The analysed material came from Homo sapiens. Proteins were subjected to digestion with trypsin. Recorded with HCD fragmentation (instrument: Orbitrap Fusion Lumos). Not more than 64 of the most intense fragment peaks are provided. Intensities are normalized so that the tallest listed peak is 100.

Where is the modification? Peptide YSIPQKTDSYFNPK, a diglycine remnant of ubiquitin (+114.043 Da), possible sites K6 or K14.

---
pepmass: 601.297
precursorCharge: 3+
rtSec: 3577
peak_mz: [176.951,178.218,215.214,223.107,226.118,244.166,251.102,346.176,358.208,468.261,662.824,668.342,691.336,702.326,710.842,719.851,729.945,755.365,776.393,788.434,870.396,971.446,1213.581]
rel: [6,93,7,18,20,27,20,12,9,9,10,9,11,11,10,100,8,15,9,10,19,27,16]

A modification at K6 accounts for y2 at 244.166, y7 at 870.396 and y8 at 971.446, whereas one at K14 does not. Assigned site K6: YSIPQK(+114.04)TDSYFNPK.

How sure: 0.99
Fragment assignments:
a2: 223.107
internal PQ: 226.118
y2: 244.166
b2: 251.102
b3-H2O: 346.176
y3: 358.208
y5: 668.342
y11-H2O²⁺: 710.842
y11²⁺: 719.851
y6: 755.365
y12²⁺: 776.393
y7: 870.396
y8: 971.446
y9: 1213.581